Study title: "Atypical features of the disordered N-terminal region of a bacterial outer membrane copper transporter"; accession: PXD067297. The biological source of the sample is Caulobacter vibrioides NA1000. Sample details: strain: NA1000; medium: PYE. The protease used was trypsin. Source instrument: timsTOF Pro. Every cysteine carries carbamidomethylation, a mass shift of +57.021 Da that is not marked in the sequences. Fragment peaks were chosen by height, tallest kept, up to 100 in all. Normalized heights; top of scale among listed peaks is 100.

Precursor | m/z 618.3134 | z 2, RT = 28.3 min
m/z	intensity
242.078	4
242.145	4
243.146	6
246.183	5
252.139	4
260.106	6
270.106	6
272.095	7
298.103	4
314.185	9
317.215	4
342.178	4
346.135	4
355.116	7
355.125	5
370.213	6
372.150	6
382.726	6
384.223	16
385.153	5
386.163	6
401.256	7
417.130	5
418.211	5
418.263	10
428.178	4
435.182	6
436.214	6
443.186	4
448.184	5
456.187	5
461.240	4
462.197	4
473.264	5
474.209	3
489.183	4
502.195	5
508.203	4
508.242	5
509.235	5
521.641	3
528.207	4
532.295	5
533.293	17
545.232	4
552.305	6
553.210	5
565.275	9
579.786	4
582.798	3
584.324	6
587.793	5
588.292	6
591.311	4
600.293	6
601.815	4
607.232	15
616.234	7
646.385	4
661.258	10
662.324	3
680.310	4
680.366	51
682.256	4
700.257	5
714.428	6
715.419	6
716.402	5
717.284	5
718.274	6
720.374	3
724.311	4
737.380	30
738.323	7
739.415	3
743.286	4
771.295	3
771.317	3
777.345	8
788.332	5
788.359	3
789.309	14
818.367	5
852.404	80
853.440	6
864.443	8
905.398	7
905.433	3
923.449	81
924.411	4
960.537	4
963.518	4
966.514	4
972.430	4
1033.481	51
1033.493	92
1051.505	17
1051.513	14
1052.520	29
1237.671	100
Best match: ALQADGFDTAVK
Probability: 0.99
PTMs: none
Bond coverage: 10 of 11
Taxon: Caulobacter vibrioides
Observed mass: 1234.612 Da
Residues whose order the peaks leave open: V11-K12
Explained peaks:
y10-H2O 1033.493
y9 923.449
y8 852.404
y6 680.366
y7 737.380
y5 533.293
y10 1051.505
b4 384.223
y4 418.263
int QADG 372.150
y2 246.183
b8 818.367
y3 317.215
b10-H2O 972.430
y11^2 582.798
y9-H2O 905.433